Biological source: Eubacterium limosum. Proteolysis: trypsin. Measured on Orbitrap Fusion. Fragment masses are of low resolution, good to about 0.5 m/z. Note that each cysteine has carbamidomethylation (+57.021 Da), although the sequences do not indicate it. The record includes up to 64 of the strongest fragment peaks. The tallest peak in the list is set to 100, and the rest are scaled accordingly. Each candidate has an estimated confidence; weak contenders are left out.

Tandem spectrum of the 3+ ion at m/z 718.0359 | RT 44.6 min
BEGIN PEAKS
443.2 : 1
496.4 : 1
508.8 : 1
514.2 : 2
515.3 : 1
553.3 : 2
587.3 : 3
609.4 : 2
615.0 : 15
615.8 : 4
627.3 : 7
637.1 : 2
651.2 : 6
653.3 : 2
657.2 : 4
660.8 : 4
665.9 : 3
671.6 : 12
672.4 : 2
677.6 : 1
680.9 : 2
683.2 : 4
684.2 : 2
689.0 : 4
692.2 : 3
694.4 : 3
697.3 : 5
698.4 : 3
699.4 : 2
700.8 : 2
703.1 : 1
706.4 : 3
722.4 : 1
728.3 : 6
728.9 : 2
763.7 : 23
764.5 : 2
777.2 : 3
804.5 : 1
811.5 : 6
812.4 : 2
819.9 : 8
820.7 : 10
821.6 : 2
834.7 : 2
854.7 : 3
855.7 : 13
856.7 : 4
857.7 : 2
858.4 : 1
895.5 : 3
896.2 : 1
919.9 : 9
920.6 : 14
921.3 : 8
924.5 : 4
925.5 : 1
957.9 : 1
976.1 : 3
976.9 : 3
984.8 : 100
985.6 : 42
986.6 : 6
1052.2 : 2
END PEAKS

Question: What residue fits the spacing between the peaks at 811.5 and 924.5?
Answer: The match is leucine or isoleucine (L/I): gap 113.0, residue mass 113.1.

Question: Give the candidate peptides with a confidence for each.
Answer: AIEEAIALIGQADEHLMEAK
How sure: confident, 99%

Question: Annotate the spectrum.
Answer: y11++ 615.0, b6+ 627.3, y12++ 671.6, y6+ 728.3, y14++ 763.7, b8+ 811.5, b8+ iso1 812.4, y15++ 819.9, y16++ 855.7, y17++ 919.9, b9+ 924.5, b9+ iso1 925.5, y18++ 984.8

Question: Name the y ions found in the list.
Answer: y6, y11, y12, y14, y15, y16, y17 and y18.